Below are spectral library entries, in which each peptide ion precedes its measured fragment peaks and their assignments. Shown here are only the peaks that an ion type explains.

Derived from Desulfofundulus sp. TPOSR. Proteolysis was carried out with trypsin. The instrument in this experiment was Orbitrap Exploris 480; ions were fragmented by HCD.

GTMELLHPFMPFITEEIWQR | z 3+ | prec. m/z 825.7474
175.120 / 21 <y1>
245.131 / 27 <y3^2>
489.263 / 49 <y3>
602.351 / 35 <y4>
731.390 / 47 <y5>
782.378 / 25 <b7>
860.432 / 34 <y6>
961.487 / 100 <y7>
1026.507 / 25 <b9>
1157.558 / 56 <b10>
1401.678 / 39 <b12>
How sure: confident, 99%

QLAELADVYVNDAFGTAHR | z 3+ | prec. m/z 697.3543
101.072 / 8 <a1>
102.056 / 11 <imm(E)>
120.081 / 15 <imm(F)>
136.076 / 79 <imm(Y)>
173.094 / 4 <internal TA>
175.120 / 21 <y1>
185.130 / 4 <internal LA>
201.088 / 36 <internal AE>
214.156 / 48 <a2>
224.141 / 6 <b2-18>
225.124 / 6 <b2-17>
230.078 / 9 <internal ND>
235.144 / 14 <internal VY-28>
242.151 / 17 <b2>
263.141 / 11 <internal VY>
286.143 / 11 <internal ADV>
296.162 / 20 <b3-17>
300.156 / 11 <internal LAD>
301.116 / 5 <internal NDA>
312.181 / 6 <y2>
313.187 / 10 <b3>
314.171 / 15 <internal LAE>
329.148 / 9 <internal VND>
344.683 / 6 <y6^2>
378.169 / 7 <internal DVY>
380.202 / 5 <y7^2>
383.216 / 11 <y3>
399.226 / 4 <internal LADV>
424.223 / 8 <b4-18>
425.205 / 21 <b4-17>
429.202 / 4 <y8-17^2>
442.232 / 6 <b4>
449.203 / 9 <internal ADVY>
484.264 / 12 <y4>
492.211 / 7 <internal YVND>
494.735 / 11 <y9^2>
537.305 / 5 <b5-18>
538.293 / 8 <b5-17>
541.287 / 60 <y5>
544.271 / 10 <y10^2>
609.331 / 4 <b6-17>
617.290 / 3 <y11-17^2>
625.801 / 12 <y11^2>
670.349 / 3 <y6-18>
675.332 / 6 <y12^2>
688.357 / 53 <y6>
691.348 / 5 <precursor-18^3>
723.371 / 30 <b7-18>
732.852 / 6 <y13^2>
733.350 / 9 <y13^2 isotope>
741.382 / 18 <b7>
759.393 / 52 <y7>
759.863 / 4 <y14-17^2>
768.365 / 9 <y14^2>
768.867 / 12 <y14^2 isotope>
816.403 / 4 <y15-17^2>
822.442 / 33 <b8-18>
824.913 / 6 <y15^2>
840.448 / 18 <b8>
874.421 / 38 <y8>
889.435 / 3 <y16^2>
970.453 / 4 <y9-18>
971.438 / 12 <y9-17>
985.504 / 22 <b9-18>
988.464 / 100 <y9>
1070.515 / 7 <y10-17>
1084.578 / 5 <b10-18>
1087.532 / 49 <y10>
1250.600 / 40 <y11>
1349.656 / 6 <y12>
1464.707 / 4 <y13>
1465.701 / 6 <y13 isotope>
How sure: confident, 99%